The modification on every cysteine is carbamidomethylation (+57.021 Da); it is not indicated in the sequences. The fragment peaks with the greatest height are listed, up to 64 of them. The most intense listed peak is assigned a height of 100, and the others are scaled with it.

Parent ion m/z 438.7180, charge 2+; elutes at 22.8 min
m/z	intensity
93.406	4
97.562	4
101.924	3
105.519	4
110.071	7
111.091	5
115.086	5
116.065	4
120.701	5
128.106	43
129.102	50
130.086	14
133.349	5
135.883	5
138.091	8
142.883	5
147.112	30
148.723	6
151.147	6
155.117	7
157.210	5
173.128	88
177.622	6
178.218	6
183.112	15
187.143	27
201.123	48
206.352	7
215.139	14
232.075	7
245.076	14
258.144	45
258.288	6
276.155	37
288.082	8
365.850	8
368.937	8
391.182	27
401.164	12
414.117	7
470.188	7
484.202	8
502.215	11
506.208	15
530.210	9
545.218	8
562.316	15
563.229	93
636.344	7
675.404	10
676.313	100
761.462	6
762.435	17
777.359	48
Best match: VTLGDDEK 0.99
Mods: none
Theoretical neutral mass: 875.4236 Da
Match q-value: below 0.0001
Observed mass: 875.421 Da
Residues the ladder does not order: none
Ions assigned: 129.10 is y1-H2O; 130.09 is y1-NH3; 147.11 is y1; 173.13 is a2; 183.11 is b2-H2O; 187.14 is internal TL-CO; 201.12 is b2; 215.14 is internal TL; 245.08 is internal DE; 258.14 is y2-H2O; 276.16 is y2; 288.08 is internal GDD; 391.18 is y3; 401.16 is internal LGDD; 506.21 is y4; 545.22 is y5-H2O; 563.23 is y5; 676.31 is y6; 777.36 is y7

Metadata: The analysed material came from Flavobacterium johnsoniae UW101. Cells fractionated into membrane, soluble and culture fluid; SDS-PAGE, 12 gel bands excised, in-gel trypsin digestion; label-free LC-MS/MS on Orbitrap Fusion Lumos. Sample details: strain: UW101; extract: SDS-PAGE gel bands, trypsin digest. Enzymatic digestion was performed using trypsin. The mass spectrometer used for acquisition was Orbitrap Fusion Lumos.